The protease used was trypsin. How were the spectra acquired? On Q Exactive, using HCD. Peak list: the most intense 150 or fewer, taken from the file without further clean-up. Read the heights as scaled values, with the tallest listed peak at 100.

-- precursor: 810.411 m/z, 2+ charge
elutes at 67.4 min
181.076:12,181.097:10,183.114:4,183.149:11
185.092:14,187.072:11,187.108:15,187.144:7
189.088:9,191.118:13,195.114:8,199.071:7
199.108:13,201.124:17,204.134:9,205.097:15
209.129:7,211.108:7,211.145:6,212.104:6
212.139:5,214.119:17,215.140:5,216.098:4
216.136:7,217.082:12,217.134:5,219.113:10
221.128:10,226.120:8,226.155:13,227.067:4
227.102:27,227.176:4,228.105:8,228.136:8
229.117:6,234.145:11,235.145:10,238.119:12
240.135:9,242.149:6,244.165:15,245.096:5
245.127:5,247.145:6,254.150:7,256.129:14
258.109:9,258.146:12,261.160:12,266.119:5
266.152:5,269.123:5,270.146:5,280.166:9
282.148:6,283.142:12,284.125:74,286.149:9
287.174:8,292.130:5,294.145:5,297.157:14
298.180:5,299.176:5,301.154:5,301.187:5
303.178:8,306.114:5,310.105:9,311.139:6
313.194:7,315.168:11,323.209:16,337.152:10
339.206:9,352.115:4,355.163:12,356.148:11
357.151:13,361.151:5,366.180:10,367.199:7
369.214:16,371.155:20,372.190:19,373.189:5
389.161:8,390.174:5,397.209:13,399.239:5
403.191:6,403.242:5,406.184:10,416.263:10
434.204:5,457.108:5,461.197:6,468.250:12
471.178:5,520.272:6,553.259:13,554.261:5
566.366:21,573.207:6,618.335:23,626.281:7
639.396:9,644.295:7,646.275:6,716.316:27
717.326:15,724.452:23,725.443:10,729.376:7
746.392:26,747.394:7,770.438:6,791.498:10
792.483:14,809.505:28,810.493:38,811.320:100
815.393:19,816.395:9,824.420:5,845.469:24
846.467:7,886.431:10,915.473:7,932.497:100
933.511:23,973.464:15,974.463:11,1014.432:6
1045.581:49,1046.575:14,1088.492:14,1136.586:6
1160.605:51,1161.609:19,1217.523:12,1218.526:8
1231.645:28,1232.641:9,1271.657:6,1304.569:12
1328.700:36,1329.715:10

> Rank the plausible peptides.
1. GFSPADISVQW(+15.99)LQR (prob. 90%)

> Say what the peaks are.
y2 303.178, y3 416.263, y4 618.335, y5 746.392, y6 845.469, y7 932.497, y8 1045.581, y9 1160.605, y10 1231.645, y11 1328.700, b2 205.097, b3 292.130, y2-NH3 286.149, y3-NH3 399.239, y5-NH3 729.376, y7-NH3 915.473, int SPA-H2O 238.119, int SPA 256.129, int PAD 284.125, int SVQ-H2O 297.157, int SVQ 315.168, int SPAD 371.155, int PADI 397.209, y5 M+1 747.394, y6 M+1 846.467, y8 M+1 1046.575, y9 M+1 1161.609, y10 M+1 1232.641

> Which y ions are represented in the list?
y2, y3, y4, y5, y6, y7, y8, y9, y10 and y11.

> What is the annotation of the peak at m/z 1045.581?
m/z: 1045.581 | Ion: y8 | Description: the last 8 residues (ISVQWLQR), charge 1+